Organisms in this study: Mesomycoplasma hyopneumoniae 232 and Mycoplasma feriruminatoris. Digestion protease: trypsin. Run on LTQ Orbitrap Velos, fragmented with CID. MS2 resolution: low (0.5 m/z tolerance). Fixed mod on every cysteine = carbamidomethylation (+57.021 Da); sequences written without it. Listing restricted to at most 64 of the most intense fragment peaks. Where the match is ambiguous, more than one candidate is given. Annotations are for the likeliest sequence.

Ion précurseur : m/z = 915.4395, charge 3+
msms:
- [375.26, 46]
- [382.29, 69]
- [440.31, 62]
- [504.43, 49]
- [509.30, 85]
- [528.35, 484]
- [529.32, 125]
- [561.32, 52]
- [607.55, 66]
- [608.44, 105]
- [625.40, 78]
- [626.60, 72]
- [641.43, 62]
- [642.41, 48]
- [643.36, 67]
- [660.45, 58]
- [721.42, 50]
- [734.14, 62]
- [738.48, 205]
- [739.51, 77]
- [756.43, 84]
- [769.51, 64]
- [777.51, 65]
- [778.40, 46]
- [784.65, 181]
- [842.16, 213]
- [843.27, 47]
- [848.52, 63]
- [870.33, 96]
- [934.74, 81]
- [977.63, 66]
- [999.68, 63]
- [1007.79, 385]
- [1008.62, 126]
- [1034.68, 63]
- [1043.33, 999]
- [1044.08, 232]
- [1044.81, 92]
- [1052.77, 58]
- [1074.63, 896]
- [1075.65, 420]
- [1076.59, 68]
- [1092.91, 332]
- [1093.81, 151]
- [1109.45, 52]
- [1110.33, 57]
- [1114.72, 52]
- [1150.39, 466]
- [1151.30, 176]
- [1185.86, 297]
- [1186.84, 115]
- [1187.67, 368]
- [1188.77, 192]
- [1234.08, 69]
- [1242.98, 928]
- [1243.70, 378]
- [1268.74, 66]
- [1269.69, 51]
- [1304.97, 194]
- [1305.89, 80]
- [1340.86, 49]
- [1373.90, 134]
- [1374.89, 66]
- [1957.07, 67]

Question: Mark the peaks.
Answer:
b3 375.26
y5 528.35
y5 13C 529.32
b5 561.32
y6 641.43
b6-NH3 643.36
b6 660.45
y15 2+ 734.14
b15-H2O 2+ 738.48
y8 769.51
y16 2+ 784.65
y17 2+ 842.16
y10 999.68
y20 2+ 1007.79
y21 2+ 1043.33
b21 2+ 1052.77
y22 2+ 1092.91
y11 1114.72
y23 2+ 1150.39
y24 2+ or b24 2+ 1185.86
y25 2+ 1242.98

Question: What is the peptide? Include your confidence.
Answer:
1. M(+15.99)INADVAFAIDTGASHDTEGAIPGVQK 0.90

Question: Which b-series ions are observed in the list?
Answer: b3, b5, b6 and b21.

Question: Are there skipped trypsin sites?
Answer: No missed cleavages.

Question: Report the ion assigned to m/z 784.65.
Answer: m/z 784.65 represents y16 2+, namely the last 16 residues (TGASHDTEGAIPGVQK), charge 2+.